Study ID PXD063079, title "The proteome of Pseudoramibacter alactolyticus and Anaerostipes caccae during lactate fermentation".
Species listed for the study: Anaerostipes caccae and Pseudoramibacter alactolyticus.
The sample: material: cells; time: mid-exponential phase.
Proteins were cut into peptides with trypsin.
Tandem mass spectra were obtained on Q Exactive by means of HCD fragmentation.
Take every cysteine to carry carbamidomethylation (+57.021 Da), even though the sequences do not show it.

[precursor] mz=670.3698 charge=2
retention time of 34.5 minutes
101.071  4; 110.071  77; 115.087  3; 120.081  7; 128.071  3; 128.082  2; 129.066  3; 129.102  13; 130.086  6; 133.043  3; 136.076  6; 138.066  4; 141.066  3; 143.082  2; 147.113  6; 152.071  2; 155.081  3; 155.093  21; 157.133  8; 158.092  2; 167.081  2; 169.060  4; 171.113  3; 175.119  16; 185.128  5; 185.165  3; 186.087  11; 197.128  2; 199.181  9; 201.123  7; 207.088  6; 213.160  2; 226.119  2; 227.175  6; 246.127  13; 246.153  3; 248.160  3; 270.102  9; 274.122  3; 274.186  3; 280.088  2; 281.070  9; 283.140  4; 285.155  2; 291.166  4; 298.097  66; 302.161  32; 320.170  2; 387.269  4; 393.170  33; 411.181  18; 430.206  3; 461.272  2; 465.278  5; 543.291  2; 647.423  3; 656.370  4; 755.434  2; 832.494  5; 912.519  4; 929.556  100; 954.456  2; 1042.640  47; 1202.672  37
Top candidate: HCLPGQFLIVR 99%
Mods: only the fixed ones
Calculated mass: 1338.7231 Da
Precursor error: +1.5 ppm
Intensity explained: 72%
Cleavages seen: 7 of 10
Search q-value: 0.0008
Protein match: Ferredoxin--NADP+ reductase, subunit alpha (HMP0721_2092, E6MJA7)
Protein positions: 27-37
Species: Pseudoramibacter alactolyticus
Residues whose order the peaks leave open: P4-Q6, F7-L8
Peaks accounted for: immonium Q (101.071) | immonium H (110.071) | immonium F (120.081) | immonium C(cam) (133.043) | int PG (155.081) | y(1)-NH3 (158.092) | y(1) (175.119) | int IV-CO (185.165) | int GQ (186.087) | int LI-CO (199.181) | int IV (213.160) | int LI (227.175) | int CL-CO (246.127) | a(2) (270.102) | int CL (274.122) | y(2) (274.186) | b(2)-H2O (280.088) | int PGQ (283.140) | b(2) (298.097) | y(3) (387.269) | b(3)-H2O (393.170) | b(3) (411.181) | int PGQF (430.206) | y(8)++ (465.278) | int PGQFL (543.291) | y(5) (647.423) | y(8) (929.556) | y(9) (1042.640) | y(10) (1202.672)